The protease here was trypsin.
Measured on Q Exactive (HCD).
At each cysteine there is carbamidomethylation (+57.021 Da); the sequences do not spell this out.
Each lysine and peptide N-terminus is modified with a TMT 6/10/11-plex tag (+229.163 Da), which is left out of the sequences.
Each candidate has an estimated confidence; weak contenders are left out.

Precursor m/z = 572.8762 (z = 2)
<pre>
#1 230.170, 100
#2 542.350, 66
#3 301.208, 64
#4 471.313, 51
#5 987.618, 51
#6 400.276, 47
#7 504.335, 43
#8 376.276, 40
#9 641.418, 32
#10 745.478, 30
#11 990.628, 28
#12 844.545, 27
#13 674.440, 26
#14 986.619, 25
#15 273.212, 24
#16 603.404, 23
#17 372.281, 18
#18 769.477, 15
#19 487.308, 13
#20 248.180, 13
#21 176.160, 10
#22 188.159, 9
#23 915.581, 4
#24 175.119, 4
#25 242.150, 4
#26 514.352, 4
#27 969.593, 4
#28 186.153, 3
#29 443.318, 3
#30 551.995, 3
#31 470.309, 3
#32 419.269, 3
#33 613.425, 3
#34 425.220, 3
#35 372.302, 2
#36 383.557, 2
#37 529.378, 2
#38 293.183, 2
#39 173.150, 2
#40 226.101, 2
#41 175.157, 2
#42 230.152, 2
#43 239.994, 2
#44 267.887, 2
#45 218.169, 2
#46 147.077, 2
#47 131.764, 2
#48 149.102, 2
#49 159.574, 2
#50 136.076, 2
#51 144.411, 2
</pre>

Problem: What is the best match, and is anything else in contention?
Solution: AVAAVQK
How sure: 99%

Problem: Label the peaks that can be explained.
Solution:
230.17	intact tag
542.35	b4
301.21	b1
471.31	b3
400.28	b2
504.34	y2
376.28	y1
641.42	b5
745.48	y5
844.55	y6
674.44	y4
273.21	a1
603.40	y3
372.28	a2
769.48	b6
487.31	y2-NH3
242.15	int. VAA
514.35	a4
443.32	a3
613.43	a5

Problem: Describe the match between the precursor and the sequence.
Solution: Taking 572.8763 as the calculated m/z, the error equals -0.3 ppm.